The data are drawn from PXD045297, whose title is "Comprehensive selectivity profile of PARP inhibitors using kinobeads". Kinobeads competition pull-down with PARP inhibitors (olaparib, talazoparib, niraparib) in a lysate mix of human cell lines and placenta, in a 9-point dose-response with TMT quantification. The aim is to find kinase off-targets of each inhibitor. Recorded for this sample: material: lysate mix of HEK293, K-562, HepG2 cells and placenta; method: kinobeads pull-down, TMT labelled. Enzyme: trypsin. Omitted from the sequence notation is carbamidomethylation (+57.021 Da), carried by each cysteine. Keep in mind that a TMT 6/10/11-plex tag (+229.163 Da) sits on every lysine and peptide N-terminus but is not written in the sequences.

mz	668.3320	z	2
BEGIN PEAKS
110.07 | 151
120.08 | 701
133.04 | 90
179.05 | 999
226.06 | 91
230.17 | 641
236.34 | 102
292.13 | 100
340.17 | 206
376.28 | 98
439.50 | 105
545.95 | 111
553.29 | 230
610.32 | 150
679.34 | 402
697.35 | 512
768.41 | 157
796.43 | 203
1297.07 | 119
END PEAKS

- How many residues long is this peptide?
  A total of 10 residues.

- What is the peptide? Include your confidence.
  - AHDGSVFTLC (0.99)

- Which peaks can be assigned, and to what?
  179.05: y1, 120.08: immonium F, 230.17: intact tag, 697.35: b5, 679.34: b5-18, 553.29: b3, 340.17: b5-18^2, 796.43: b6, 110.07: immonium H, 610.32: b4, 292.13: y2, 133.04: immonium C(cam)

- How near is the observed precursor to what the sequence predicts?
  The theoretical m/z is 668.3319, which gives an error of +0.2 ppm.

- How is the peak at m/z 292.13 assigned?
  The peak at m/z 292.13 is assigned to y2, which represents the last 2 residues (LC), charge 1+.